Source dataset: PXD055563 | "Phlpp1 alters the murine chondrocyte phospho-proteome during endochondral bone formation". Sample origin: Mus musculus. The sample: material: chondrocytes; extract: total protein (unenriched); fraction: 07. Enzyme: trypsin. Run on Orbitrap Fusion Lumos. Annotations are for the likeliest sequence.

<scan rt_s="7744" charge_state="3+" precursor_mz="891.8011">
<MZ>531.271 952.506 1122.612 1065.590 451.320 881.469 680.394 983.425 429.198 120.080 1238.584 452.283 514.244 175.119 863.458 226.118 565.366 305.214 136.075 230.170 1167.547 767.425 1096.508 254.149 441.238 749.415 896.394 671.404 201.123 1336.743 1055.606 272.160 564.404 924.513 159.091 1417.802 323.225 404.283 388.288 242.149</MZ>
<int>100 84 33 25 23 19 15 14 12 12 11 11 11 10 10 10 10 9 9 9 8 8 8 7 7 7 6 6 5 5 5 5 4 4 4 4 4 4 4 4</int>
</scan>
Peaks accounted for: 120.080: imm(F) | 136.075: imm(Y) | 175.119: y1 | 201.123: TV internal | 226.118: PQ internal | 242.149: ALG internal | 254.149: GLT-H2O internal | 272.160: GLT internal | 305.214: cleaved tag | 452.283: b1 | 514.244: y4-NH3 | 531.271: y4 | 565.366: b2 | 680.394: b3 | 749.415: b4-H2O | 767.425: b4 | 863.458: b5-H2O | 881.469: b5 | 896.394: y7 | 924.513: a6 | 952.506: b6 | 983.425: y8 | 1065.590: b7 | 1096.508: y9 | 1122.612: b8 | 1167.547: y10 | 1238.584: y11 | 1336.743: b10 | 1417.802: b11-H2O
Call: [TMTpro]-FLDSNALGLTVAALSSYDPQMR 99%
Modified residues: a TMTpro tag on the N-terminus
Calculated mass: 2672.3804 Da
Explained intensity: 85%
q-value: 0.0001
Measured neutral mass: 2672.381 Da
Order not shown by the fragments: L9-T10, S16-D18, P19-M21